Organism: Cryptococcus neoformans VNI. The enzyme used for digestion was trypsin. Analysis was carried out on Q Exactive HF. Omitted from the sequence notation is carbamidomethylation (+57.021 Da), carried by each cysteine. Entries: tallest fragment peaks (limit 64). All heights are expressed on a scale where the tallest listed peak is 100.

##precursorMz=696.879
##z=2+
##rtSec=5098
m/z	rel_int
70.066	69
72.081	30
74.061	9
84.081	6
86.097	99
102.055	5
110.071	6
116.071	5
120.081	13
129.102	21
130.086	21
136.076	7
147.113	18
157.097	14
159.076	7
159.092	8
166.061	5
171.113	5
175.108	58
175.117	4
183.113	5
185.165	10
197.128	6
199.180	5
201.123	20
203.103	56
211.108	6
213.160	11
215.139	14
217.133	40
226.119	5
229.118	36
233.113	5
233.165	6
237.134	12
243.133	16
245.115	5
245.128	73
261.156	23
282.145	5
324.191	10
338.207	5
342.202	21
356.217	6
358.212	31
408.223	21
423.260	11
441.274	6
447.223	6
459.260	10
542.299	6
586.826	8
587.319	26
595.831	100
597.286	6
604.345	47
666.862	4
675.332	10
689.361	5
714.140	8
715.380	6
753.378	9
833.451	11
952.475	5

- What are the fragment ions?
  595.831 [y_10(2+)], 86.097 [immonium L/I], 245.128 [internal-PF], 70.066 [immonium P], 175.108 [a_2], 203.103 [b_2], 604.345 [y_5], 217.133 [internal-PF-CO], 358.212 [internal-PFL], 72.081 [immonium V], 587.319 [y_5-NH3], 261.156 [y_2], 130.086 [y_1-NH3], 129.102 [y_1-H2O], 408.223 [y_3], 147.113 [y_1], 215.139 [internal-LT], 120.081 [immonium F], 833.451 [y_7], 459.260 [internal-TPFL], 74.061 [a_1], 586.826 [y_10-H2O(2+)], 715.380 [y_6-NH3], 447.223 [b_4], 84.081 [immonium K-NH3], 197.128 [internal-PV], 542.299 [b_5-H2O], 282.145 [b_3-H2O], 226.119 [internal-QP]

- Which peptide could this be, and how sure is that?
  TTPFLTQPVFNK [confident]
Probably mixed in: EVIVAQGVYESAK (2+), giving 229.118 [b_2], 342.202 [b_3], 441.274 [b_4], 597.286 [y_5], 753.378 [y_7], 952.475 [y_9]